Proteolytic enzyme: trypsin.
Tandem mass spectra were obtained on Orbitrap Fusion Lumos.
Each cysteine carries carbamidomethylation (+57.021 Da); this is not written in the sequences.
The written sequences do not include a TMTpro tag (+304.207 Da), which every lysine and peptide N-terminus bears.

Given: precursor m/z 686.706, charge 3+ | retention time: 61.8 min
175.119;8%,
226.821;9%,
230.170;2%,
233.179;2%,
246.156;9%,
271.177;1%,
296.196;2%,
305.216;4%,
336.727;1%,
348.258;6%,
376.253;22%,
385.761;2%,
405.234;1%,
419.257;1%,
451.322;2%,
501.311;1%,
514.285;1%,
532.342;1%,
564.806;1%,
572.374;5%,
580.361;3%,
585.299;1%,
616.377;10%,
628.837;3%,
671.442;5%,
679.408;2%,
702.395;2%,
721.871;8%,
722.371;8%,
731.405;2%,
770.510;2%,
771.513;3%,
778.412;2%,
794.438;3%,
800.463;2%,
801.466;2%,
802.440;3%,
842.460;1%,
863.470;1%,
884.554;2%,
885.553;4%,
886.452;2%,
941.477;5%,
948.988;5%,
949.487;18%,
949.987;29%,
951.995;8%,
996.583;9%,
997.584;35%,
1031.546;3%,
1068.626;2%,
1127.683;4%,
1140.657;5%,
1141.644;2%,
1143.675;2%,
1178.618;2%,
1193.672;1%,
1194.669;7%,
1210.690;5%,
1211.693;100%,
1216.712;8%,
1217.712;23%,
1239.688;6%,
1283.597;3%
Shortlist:
1) GRYQAFTQADLTNLR 90%
Mods: only the fixed ones; Chemical formula: C84[13C]7H145N25[15N]2O27; Monoisotopic mass: 2057.0979 Da; Bond coverage: 9 of 14
Assigned peaks: 175.12 [y1]; 616.38 [y5]; 731.41 [y6]; 802.44 [y7]; 1031.55 [y9]; 1178.62 [y10]; 405.23 [b4(2+)]; 514.29 [b6(2+)]; 564.81 [b7(2+)]; 628.84 [b8(2+)]; 721.87 [b10(2+)]; 778.41 [b11(2+)]; 271.18 [y2-NH3]; 501.31 [b2-NH3]; 863.47 [b5-NH3]; 305.22 [tag ion]; 722.37 [b10(2+) 13C]
Likely co-fragmented peptide: APVVVNIEAR/2 at m/z 686.42, with 246.16 [y2]; 572.37 [b3]; 671.44 [b4]; 770.51 [b5]; 800.46 [y7]; 884.55 [b6]; 996.58 [y9]